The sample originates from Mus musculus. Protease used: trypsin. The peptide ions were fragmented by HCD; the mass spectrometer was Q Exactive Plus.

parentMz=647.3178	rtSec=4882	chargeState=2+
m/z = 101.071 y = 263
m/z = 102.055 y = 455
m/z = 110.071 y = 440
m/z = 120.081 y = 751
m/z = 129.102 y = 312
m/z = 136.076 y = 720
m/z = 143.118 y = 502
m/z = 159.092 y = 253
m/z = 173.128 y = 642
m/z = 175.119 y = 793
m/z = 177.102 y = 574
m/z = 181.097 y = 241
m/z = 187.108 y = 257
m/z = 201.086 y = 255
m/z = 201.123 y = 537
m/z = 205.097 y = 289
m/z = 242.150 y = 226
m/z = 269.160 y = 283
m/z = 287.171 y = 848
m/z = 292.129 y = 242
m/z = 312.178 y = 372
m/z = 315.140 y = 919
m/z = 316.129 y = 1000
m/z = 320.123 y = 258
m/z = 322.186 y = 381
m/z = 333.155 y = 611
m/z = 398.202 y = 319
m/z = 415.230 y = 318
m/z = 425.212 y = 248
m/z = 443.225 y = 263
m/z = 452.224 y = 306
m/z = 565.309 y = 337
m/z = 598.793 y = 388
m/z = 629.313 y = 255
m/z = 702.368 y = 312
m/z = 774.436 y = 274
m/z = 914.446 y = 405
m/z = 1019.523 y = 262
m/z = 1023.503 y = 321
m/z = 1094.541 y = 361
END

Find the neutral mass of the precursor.
Taking the proton mass 1.00728 off the m/z and then multiplying by 2 gives 1292.621 Da.

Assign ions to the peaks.
175.12 is y1 | 452.22 is y4 | 565.31 is y5 | 702.37 is y6 | 914.45 is y8 | 598.79 is y11(2+) | 177.10 is b2-18 | 110.07 is imm(H) | 136.08 is imm(Y)

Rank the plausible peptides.
  PPANPDHIGGYR (confidence 99%)

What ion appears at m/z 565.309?
m/z 565.309: y5, the last 5 residues (IGGYR), charge 1+.

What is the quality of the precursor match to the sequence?
Calculated m/z: 647.3204; error: -4.0 ppm.